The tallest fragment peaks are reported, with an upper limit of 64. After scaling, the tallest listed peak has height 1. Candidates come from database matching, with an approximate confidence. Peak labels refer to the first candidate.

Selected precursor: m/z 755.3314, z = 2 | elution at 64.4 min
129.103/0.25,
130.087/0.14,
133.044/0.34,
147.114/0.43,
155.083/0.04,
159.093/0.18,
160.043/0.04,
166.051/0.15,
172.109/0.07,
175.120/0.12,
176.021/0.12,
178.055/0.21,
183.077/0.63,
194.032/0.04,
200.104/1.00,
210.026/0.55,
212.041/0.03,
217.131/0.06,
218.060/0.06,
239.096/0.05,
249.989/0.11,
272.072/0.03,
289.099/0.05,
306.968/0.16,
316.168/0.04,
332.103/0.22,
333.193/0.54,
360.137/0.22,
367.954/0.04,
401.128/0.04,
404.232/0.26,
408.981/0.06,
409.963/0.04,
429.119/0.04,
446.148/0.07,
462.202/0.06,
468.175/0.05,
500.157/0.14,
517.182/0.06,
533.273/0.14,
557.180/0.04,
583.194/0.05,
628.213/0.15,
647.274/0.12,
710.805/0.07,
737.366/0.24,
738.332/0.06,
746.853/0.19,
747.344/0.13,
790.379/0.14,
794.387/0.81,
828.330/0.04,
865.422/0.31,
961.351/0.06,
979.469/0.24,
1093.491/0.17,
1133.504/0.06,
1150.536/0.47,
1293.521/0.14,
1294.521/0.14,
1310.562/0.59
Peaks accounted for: 147.114 (y1 +K), 333.193 (y2 +W), 404.232 (y3 +A), 533.273 (y4 +E), 737.366 (y6 +GF), 794.387 (y7 +G), 865.422 (y8 +A), 979.469 (y9 +N), 1150.536 (y11 +GN), 1310.562 (y12 +C[Carbamidomethyl]), 200.104 (b2 +AQ), 360.137 (b3 +C[Carbamidomethyl]), 129.103 (y1-H2O), 130.087 (y1-NH3), 316.168 (y2-NH3), 1133.504 (y11-NH3), 1293.521 (y12-NH3), 647.274 (y12-NH3^2), 710.805 (y13-H2O^2), 183.077 (b2-NH3), 628.213 (b6-NH3), 172.109 (a2), 218.060 (internal C[Carbamidomethyl]G), 289.099 (internal QC[Carbamidomethyl]), 332.103 (internal C[Carbamidomethyl]GN), 446.148 (internal C[Carbamidomethyl]GNN), 133.044 (immonium C(cam)), 159.093 (immonium W), 1294.521 (y12-NH3+i)
Rank 1: AQC[Carbamidomethyl]GNNAGGFEAWK (99%)
Molecular formula: C64H92N20O21S; Monoisotopic mass: 1508.6467 Da; Cleavages seen: 10 of 13; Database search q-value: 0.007; Measured neutral mass: 1508.648 Da; Specificity: one end was not made by the enzyme

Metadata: Peptides were produced with trypsin as the protease. Acquired on Q Exactive.